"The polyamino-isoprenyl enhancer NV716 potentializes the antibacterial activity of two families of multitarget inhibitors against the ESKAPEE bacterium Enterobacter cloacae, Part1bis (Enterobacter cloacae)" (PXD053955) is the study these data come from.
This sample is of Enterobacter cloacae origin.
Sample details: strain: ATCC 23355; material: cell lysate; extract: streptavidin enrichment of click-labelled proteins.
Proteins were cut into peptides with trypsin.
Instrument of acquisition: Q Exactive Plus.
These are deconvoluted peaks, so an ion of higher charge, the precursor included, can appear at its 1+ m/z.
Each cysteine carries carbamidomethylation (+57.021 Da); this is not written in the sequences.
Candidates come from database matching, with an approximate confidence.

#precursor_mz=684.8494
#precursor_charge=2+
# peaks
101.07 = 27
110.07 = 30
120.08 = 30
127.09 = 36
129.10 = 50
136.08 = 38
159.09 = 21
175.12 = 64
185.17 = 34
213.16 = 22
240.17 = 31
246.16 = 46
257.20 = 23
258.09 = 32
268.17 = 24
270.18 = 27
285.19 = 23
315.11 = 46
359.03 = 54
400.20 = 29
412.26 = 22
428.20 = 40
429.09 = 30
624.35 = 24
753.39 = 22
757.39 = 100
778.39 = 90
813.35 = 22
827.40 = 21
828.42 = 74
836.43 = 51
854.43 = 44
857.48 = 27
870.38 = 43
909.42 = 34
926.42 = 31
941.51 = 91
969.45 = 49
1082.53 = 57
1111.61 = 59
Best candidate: PCGILAPVEADAR (confidence 99%)
Modified residues: only the fixed ones
Elemental formula: C58H97N17O19S
Error: -1.8 ppm
Backbone bonds with an ion: 7 of 12
Organism: Enterobacter cloacae
Measured neutral mass: 1367.684 Da
Residues the ladder does not order: P1-C2, P7-D11
Ions assigned: y1 at 175.12, y2 at 246.16, b2 at 258.09, int APV at 268.17, b3 at 315.11, a4 at 400.20, b4 at 428.20, y7 at 757.39, y8 at 828.42, y9 at 941.51, y11 at 1111.61